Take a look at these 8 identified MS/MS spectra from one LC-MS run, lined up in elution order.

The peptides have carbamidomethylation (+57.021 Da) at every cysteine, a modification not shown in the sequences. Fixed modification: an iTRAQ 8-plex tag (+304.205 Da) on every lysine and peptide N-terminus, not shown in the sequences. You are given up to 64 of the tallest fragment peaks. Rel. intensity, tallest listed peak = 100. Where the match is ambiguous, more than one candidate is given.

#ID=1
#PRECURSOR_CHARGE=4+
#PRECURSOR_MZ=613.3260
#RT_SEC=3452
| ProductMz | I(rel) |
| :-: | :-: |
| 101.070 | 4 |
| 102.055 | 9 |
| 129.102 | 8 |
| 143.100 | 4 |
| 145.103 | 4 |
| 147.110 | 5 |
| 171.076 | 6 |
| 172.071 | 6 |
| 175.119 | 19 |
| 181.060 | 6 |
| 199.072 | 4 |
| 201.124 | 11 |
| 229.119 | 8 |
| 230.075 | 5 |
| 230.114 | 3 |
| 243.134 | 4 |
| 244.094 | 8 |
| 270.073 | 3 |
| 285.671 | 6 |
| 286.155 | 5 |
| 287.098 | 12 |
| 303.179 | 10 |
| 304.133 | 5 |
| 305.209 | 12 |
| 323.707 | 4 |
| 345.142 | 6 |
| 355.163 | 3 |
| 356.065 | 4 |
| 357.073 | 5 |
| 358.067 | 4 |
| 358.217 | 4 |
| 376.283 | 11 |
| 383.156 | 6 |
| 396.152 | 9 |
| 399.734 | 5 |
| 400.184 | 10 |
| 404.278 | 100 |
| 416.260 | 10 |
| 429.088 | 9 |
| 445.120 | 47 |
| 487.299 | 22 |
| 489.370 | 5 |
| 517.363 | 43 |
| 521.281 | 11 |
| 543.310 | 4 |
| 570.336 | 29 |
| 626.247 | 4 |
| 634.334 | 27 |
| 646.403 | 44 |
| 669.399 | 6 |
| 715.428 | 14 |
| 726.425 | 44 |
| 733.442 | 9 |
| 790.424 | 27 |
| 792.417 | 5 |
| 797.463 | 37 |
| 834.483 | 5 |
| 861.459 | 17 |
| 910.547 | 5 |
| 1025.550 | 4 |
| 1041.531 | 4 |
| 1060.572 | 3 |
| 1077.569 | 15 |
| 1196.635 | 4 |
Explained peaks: 175.119 y1 +R, 303.179 y2 +Q, 416.260 y3 +L, 487.299 y4 +A, 634.334 y5 +M(+15.99), 790.424 y7 +GV, 861.459 y8 +A, 404.278 b1 +V, 517.363 b2 +I, 646.403 b3 +E, 733.442 b4 +S, 834.483 b5 +T, 1077.569 b7 +QD, 286.155 y2-NH3, 570.336 y5-CH4SO, 669.399 y6-CH4SO, 726.425 y7-CH4SO, 797.463 y8-CH4SO, 910.547 y9-CH4SO, 1196.635 y12-CH4SO, 715.428 b4-H2O, 376.283 a1, 489.370 a2, 172.071 int GN, 201.124 int DL-CO, 229.119 int DL, 230.075 int ND, 230.114 int TQ, 243.134 int IE, 244.094 int QD, 287.098 int GND, 304.133 int GVM(+15.99), 345.142 int TQD, 400.184 int DLGN, 101.070 immonium Q, 102.055 immonium E, 305.209 intact tag
Putative IDs: {"VIESTQDLGNDLAGVM(+15.99)ALQR": "99%"}
Protein: Spectrin beta chain (Sptbn1, A6JQC5) | Observed mass: 2449.275 Da

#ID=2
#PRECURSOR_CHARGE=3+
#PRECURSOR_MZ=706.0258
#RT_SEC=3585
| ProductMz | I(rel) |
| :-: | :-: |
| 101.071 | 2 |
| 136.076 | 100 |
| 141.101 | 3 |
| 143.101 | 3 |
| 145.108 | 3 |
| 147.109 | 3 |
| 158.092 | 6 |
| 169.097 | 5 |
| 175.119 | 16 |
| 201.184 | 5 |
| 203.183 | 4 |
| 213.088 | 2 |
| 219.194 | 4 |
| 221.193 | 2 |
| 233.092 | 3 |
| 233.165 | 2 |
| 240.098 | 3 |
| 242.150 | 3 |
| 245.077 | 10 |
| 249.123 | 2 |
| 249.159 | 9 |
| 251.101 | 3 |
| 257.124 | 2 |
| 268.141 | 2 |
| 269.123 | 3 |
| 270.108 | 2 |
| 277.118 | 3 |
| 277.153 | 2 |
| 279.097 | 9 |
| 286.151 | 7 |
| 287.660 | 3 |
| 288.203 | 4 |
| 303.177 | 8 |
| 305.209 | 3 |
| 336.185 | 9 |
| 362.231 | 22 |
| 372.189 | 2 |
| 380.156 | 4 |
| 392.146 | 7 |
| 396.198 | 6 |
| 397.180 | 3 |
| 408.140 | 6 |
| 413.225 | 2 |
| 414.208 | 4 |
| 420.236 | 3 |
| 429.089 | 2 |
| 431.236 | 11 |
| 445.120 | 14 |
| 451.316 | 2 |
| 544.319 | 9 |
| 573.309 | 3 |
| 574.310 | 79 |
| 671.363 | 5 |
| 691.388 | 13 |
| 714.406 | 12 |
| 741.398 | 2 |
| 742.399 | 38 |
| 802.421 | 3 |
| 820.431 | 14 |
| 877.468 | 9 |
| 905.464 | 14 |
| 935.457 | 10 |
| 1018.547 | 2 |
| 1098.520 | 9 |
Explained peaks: 175.119 y1 +R, 303.177 y2 +Q, 431.236 y3 +Q, 544.319 y4 +L, 691.388 y5 +F, 820.431 y6 +E, 935.457 y7 +D, 1098.520 y8 +Y, 362.231 b1 +G, 574.310 b3 +PD, 671.363 b4 +P, 742.399 b5 +A, 905.464 b6 +Y, 1018.547 b7 +I, 158.092 y1-NH3, 286.151 y2-NH3, 413.225 y3-H2O, 414.208 y3-NH3, 802.421 y6-H2O, 714.406 a5, 877.468 a6, 141.101 int PA-CO, 169.097 int PA, 213.088 int PD, 242.150 int LQ, 245.077 int DE, 249.123 int EF-CO, 249.159 int YI-CO, 251.101 int YD-CO, 257.124 int QQ, 277.118 int EF, 277.153 int YI, 279.097 int YD, 392.146 int DEF, 408.140 int YDE, 101.071 immonium Q, 136.076 immonium Y, 305.209 intact tag
Putative IDs: {"GPDPAYIYDEFLQQR": "99%"}
Protein: Gse1 coiled-coil protein (Gse1, A0A8I6AG34) | Observed mass: 2115.056 Da

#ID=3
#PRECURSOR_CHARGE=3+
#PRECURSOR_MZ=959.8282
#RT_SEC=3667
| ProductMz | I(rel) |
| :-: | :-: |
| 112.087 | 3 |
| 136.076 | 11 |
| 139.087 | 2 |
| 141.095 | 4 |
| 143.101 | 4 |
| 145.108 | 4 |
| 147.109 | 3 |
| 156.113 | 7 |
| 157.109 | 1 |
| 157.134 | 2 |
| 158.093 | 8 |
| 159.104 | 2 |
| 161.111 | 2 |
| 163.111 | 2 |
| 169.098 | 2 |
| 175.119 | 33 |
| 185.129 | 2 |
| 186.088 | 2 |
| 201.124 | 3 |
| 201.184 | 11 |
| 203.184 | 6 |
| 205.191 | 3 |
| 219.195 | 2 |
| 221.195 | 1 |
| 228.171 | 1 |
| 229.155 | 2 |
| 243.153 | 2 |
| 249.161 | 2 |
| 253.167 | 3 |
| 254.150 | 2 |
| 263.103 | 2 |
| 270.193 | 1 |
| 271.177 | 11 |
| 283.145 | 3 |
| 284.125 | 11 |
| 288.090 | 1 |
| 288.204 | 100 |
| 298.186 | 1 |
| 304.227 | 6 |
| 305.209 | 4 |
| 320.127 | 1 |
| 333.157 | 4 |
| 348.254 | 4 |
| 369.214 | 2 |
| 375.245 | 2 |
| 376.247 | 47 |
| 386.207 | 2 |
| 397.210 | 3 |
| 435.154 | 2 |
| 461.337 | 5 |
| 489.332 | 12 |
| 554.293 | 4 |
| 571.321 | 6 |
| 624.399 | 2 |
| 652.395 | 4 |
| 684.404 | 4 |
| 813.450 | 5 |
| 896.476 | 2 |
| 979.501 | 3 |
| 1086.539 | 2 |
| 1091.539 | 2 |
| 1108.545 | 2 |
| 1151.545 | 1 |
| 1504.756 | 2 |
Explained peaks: 175.119 y1 +R, 288.204 y2 +L, 571.321 y5 +PAD, 684.404 y6 +I, 813.450 y7 +E, 1091.539 y9 +YD, 896.476 y15++, 376.247 b1 +A, 489.332 b2 +I, 652.395 b3 +Y, 1086.539 b7, 157.109 y1-H2O, 158.093 y1-NH3, 270.193 y2-H2O, 271.177 y2-NH3, 386.207 y3-NH3, 554.293 y5-NH3, 348.254 a1, 461.337 a2, 624.399 a3, 169.098 int PA, 186.088 int GQ, 263.103 int FD, 284.125 int PAD, 320.127 int FDG, 333.157 int FGQ, 397.210 int IPAD, 435.154 int FDGD, 112.087 immonium R-NH3, 136.076 immonium Y, 305.209 intact tag
Putative IDs: {"AIYFDGDFGQIVRYDEIPADLR": "90%"}
Protein: Elongation factor G, mitochondrial (Gfm1, Q07803) | Observed mass: 2876.463 Da

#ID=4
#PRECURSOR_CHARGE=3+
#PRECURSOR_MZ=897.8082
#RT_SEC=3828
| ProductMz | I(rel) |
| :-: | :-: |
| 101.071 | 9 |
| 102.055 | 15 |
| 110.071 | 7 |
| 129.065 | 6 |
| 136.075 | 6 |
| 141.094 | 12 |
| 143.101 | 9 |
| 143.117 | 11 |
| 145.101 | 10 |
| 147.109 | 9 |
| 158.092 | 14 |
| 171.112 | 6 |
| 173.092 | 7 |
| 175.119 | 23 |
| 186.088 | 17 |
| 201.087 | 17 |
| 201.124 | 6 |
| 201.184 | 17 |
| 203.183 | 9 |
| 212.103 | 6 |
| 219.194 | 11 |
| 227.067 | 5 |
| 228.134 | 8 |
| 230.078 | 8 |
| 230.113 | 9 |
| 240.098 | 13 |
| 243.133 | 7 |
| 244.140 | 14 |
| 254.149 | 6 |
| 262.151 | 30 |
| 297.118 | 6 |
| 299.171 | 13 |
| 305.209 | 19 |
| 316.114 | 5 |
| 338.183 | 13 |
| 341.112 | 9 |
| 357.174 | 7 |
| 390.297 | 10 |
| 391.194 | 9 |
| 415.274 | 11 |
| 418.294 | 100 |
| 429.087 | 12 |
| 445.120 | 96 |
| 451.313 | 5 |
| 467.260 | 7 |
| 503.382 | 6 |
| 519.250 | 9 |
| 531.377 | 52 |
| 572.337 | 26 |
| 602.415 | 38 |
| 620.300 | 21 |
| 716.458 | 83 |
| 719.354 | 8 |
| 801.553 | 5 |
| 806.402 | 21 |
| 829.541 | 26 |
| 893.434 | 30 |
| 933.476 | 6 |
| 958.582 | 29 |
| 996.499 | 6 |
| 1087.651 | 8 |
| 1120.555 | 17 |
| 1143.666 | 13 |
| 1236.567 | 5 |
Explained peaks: 175.119 y1 +R, 262.151 y2 +S, 391.194 y3 +E, 519.250 y4 +Q, 620.300 y5 +T, 719.354 y6 +V, 806.402 y7 +S, 893.434 y8 +S, 1120.555 y11 +GGL, 418.294 b1 +I, 531.377 b2 +L, 602.415 b3 +A, 716.458 b4 +N, 829.541 b5 +L, 958.582 b6 +E, 1143.666 b8 +QG, 158.092 y1-NH3, 244.140 y2-H2O, 390.297 a1, 503.382 a2, 801.553 a5, 143.117 int GL-CO, 171.112 int GL, 173.092 int AE-CO, 186.088 int AN, 201.087 int AE, 201.124 int LS, 212.103 int TQ-H2O, 228.134 int NL, 230.078 int DGG, 230.113 int TQ, 243.133 int LE, 299.171 int LAN, 316.114 int AED, 357.174 int NLE, 101.071 immonium Q, 102.055 immonium E, 305.209 intact tag
Putative IDs: {"ILANLEQGLAEDGGLSSVTQESR": "99%"}
Protein: Trafficking protein particle complex subunit 12 (Trappc12, D3ZE49) | Observed mass: 2690.403 Da

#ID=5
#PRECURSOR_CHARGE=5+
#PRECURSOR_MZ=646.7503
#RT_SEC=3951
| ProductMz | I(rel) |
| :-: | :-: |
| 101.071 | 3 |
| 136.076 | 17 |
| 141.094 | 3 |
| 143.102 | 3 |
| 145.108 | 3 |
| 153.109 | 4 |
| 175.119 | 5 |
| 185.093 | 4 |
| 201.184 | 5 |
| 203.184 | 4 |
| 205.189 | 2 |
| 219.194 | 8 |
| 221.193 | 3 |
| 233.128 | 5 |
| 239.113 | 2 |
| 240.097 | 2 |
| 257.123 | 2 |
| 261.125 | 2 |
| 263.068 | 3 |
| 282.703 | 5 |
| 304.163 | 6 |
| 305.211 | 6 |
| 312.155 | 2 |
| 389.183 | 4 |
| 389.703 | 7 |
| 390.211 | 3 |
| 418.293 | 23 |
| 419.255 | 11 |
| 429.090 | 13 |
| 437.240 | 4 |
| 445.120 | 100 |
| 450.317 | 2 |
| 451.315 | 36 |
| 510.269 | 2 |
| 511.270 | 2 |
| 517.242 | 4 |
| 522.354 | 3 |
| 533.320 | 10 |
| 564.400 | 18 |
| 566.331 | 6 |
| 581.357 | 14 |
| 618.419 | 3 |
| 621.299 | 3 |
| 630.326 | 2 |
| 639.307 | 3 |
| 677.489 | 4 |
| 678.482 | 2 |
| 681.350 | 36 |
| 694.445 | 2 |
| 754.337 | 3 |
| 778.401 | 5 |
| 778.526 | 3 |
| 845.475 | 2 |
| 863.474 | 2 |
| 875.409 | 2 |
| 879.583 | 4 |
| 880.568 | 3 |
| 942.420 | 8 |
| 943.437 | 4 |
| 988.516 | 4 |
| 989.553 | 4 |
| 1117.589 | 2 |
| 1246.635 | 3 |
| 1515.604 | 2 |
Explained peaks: 451.315 y1 +K, 564.400 y2 +I, 282.703 y2++, 677.489 y3 +L, 778.526 y4 +T, 879.583 y5 +T, 419.255 b1 +N, 566.331 b2 +F, 681.350 b3 +D, 778.401 b4 +P, 988.516 b6 +PI, 1117.589 b7 +E, 1246.635 b8 +E, 389.183 int PYQ, 437.240 int PPIE, 517.242 int PYQQ, 630.326 int PYQQL, 101.071 immonium Q, 136.076 immonium Y, 305.211 intact tag, 678.482 y3 isotope
Putative IDs: {"NFDPPIEEFNDPYQQLVTTLIK": "99%"}
Protein: Prenylcysteine oxidase 1 (Pcyox1, Q99ML5) | Observed mass: 3228.715 Da

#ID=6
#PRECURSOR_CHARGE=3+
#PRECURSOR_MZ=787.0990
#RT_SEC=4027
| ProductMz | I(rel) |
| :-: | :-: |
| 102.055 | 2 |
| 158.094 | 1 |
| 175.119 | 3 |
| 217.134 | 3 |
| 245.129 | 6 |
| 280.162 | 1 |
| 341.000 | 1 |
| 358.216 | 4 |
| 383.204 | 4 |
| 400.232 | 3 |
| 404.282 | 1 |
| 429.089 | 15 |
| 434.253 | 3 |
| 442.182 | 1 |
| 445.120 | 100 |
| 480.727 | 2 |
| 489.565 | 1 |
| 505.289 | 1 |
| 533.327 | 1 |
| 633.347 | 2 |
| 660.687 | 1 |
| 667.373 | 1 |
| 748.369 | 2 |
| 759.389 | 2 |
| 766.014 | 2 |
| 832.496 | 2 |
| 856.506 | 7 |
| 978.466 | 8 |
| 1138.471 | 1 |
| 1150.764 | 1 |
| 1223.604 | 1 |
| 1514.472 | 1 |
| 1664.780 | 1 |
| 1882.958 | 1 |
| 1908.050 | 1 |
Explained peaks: 175.119 y1 +R, 400.232 y4 +PGA, 856.506 y8, 434.253 b1 +E, 505.289 b2 +A, 633.347 b4 +GA, 748.369 b5 +D, 978.466 b7 +TE, 158.094 y1-NH3, 383.204 y4-NH3, 533.327 y10-NH3++, 1908.050 y19-H2O, 102.055 immonium E
Putative IDs: {"EAGADTEVAELLPFLVPGAR": "90%"}
Protein: Protein HGH1 homolog (Hgh1, Q6AY79) | Observed mass: 2358.275 Da

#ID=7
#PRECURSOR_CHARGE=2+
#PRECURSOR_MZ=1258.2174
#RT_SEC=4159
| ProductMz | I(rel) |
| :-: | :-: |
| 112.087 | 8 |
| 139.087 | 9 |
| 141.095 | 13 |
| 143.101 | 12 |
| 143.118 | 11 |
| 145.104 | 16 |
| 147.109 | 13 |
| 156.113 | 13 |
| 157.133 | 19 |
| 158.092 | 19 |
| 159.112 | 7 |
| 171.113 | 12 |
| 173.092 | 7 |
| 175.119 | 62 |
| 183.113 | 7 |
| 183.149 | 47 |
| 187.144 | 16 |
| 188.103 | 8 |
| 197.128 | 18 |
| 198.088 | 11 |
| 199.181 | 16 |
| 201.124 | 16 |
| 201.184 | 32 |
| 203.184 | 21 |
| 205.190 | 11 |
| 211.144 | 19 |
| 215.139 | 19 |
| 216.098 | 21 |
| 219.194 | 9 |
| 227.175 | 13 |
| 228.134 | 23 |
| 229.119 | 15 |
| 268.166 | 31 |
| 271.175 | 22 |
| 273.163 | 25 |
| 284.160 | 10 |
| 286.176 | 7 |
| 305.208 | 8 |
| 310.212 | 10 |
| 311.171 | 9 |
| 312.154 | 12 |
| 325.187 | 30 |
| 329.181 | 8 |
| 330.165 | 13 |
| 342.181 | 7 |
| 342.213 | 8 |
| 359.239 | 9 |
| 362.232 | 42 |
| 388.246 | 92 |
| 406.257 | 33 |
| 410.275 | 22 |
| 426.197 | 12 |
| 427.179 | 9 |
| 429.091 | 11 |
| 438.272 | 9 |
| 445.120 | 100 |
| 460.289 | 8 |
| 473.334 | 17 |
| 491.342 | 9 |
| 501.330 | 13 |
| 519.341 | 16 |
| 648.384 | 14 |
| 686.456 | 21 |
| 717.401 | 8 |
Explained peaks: 175.119 y1 +R, 359.239 y3 +AI, 460.289 y4 +T, 686.456 y6 +IL, 406.257 b1 +T, 519.341 b2 +L, 648.384 b3 +E, 158.092 y1-NH3, 271.175 y2-NH3, 342.213 y3-NH3, 501.330 b2-H2O, 717.401 b4-H2O, 491.342 a2, 228.134 int LGG, 268.166 int PLG, 286.176 int LTA, 311.171 int LNT-H2O, 312.154 int VDP, 325.187 int PLGG, 329.181 int LNT, 330.165 int LES, 342.181 int GGLN, 438.272 int PLGGL, 112.087 immonium R-NH3, 305.208 intact tag
Putative IDs: {"TLESVDPLGGLNTIDILTAIR": "90%"}
Protein: Dynamin-1-like protein (Dnm1l, O35303) | Observed mass: 2514.420 Da

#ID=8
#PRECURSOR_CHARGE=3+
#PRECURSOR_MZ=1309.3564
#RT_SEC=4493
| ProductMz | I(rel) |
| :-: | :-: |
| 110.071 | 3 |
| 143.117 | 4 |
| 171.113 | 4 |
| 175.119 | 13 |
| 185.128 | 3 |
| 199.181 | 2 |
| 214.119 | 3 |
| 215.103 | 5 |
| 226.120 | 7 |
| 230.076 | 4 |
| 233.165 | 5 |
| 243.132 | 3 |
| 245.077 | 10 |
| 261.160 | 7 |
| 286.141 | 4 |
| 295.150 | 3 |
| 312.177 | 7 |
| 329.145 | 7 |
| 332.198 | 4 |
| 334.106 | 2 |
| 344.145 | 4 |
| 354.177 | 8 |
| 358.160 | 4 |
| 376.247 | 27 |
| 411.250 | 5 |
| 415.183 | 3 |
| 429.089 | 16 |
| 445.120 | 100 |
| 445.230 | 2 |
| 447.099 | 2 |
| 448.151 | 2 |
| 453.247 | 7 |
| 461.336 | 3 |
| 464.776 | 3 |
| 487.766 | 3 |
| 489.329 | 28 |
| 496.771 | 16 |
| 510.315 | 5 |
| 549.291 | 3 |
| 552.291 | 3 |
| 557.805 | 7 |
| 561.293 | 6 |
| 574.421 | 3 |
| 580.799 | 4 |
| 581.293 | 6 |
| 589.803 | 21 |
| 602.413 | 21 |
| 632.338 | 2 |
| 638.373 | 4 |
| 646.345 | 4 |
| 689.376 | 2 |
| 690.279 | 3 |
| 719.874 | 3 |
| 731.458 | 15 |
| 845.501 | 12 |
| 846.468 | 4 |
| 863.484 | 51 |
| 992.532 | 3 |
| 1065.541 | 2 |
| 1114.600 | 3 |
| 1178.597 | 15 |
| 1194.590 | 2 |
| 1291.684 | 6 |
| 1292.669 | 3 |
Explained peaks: 175.119 y1 +R, 312.177 y2 +H, 411.250 y3 +V, 510.315 y4 +V, 638.373 y5 +Q, 863.484 y7 +PQ, 1065.541 y9 +SD, 1194.590 y10 +E, 376.247 b1 +A, 489.329 b2 +L, 602.413 b3 +L, 731.458 b4 +E, 845.501 b5 +N, 992.532 b6 +M(+15.99), 1178.597 b8 +EG, 1291.684 b9 +L, 295.150 y2-NH3, 846.468 y7-NH3, 1114.600 b8-CH4SO, 461.336 a2, 574.421 a3, 143.117 int GL-CO, 171.113 int GL, 185.128 int LA, 214.119 int GGV, 215.103 int VD, 226.120 int PQ, 230.076 int DGG, 233.165 int LF-CO, 243.132 int LE, 245.077 int DE, 261.160 int LF, 286.141 int AVD, 329.145 int VDGG, 332.198 int FLA, 334.106 int M(+15.99)EG, 344.145 int VDE, 354.177 int PQQ, 358.160 int DEI, 415.183 int AVDE, 448.151 int NM(+15.99)EG, 453.247 int PQQV, 689.376 int PQQVVH, 110.071 immonium H, 1292.669 b9 isotope
Putative IDs: {"ALLENM(+15.99)EGLFLAVDEIVDGGVILESDPQQVVHR": "99%"}
Protein: Coatomer subunit zeta (Copz1, A0A8I6GK73) | Observed mass: 3925.047 Da

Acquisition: The sample analysed here came from Rattus rattus. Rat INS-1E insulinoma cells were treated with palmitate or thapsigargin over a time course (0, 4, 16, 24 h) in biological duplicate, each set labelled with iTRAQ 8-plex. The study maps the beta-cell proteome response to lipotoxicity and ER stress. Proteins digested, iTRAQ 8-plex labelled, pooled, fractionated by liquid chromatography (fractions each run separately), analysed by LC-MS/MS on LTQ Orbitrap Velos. Sample details: material: INS-1E insulinoma cells; strain: INS-1E. For digestion, trypsin was used. The instrument in this experiment was LTQ Orbitrap Velos; ions were fragmented by HCD.